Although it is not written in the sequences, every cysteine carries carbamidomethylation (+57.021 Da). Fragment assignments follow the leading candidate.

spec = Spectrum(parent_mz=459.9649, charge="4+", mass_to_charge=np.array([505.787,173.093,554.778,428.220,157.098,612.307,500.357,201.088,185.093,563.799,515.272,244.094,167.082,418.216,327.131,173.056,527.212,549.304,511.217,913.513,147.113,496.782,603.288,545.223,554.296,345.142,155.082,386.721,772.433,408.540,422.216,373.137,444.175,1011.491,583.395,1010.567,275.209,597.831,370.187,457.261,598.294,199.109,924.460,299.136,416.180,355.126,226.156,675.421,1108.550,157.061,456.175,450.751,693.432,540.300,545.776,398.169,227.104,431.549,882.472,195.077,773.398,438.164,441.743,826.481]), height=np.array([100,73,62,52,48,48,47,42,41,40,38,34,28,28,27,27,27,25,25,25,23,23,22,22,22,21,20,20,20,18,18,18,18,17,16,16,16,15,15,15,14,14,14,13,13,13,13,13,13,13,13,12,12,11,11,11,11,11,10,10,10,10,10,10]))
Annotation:
147.113  y1 +K
275.209  y2 +K
500.357  y4 +PK
924.460  y7 +NET[Phospho]
1011.491  y8 +S
1108.550  y9 +P
554.778  y9 2+
370.187  y9 3+
598.294  y10 2+ +S
431.549  y11 3+ +P
201.088  b2 +AE
373.137  b4 +DG
444.175  b5 +A
545.223  b6 +T
583.395  y5-H3PO4
826.481  y7-H3PO4
913.513  y8-H3PO4
457.261  y8-H3PO4 2+
1010.567  y9-H3PO4
505.787  y9-H3PO4 2+
545.776  y9-H2O 2+
549.304  y10-H3PO4 2+
597.831  y11-H3PO4 2+
355.126  b4-H2O
527.212  b6-H2O
173.093  a2
345.142  a4
416.180  a5
157.098  internal PS-CO
167.082  internal PS-H2O
173.056  internal DG
185.093  internal PS
199.109  internal TP
226.156  internal PK
244.094  internal NE
299.136  internal PSN
ID: AEDGATPSPSNET[Phospho]PKKK, almost certain
Mods: phosphorylation on T13
Chemical formula: C73H122N21O32P
Calculated monoisotopic mass: 1835.8302 Da
Error: +0.1 ppm
Intensity explained: 62%
Observed mass: 1835.830 Da
Order not fixed by the main ion series: A1-E2, D3-G4, N11-T13, P14-K15

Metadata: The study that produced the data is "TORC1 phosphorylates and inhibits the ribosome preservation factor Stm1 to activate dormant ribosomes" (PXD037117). Species in the dataset: Saccharomyces cerevisiae and Homo sapiens. Sample conditions: extract: phosphopeptides (Fe(III)-IMAC enrichment). The instrument in this experiment was Orbitrap Fusion Lumos.